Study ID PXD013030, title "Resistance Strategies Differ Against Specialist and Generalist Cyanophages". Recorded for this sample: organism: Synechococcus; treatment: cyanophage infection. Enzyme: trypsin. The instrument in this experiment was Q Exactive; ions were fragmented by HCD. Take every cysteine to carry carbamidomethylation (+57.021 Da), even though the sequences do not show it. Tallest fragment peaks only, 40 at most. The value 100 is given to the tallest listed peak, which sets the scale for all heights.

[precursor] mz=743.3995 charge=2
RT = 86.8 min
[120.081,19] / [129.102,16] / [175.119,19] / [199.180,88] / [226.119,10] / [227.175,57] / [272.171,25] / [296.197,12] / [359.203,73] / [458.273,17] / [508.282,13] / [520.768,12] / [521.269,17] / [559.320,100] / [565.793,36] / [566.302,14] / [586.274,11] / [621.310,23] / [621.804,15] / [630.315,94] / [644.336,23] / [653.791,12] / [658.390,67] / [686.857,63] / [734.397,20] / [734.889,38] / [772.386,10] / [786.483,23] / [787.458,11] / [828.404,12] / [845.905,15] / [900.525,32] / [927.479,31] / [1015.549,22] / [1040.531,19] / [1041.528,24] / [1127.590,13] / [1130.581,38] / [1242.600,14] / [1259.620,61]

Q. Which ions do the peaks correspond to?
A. y1 175.119; y2 272.171; y3 359.203; y4 458.273; y5 559.320; y6 658.390; y7 786.483; y8 900.525; y9 1015.549; y9 2+ 508.282; y10 1130.581; y10 2+ 565.793; y11 1259.620; y11 2+ 630.315; y12 2+ 686.857; b2 227.175; b5 586.274; b7 828.404; b8 927.479; b10 1127.590; y11-NH3 1242.600; y11-H2O 2+ 621.310; y11-NH3 2+ 621.804; a2 199.180; prec-H2O 2+ 734.397; prec-NH3 2+ 734.889

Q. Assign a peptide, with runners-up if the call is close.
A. LLEDDNKVTVSPR
Chance of being right: 99%

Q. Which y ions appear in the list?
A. y1, y2, y3, y4, y5, y6, y7, y8, y9, y10, y11 and y12.

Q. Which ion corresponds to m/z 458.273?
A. The ion at m/z 458.273 is y4, corresponding to the last 4 residues (VSPR), charge 1+.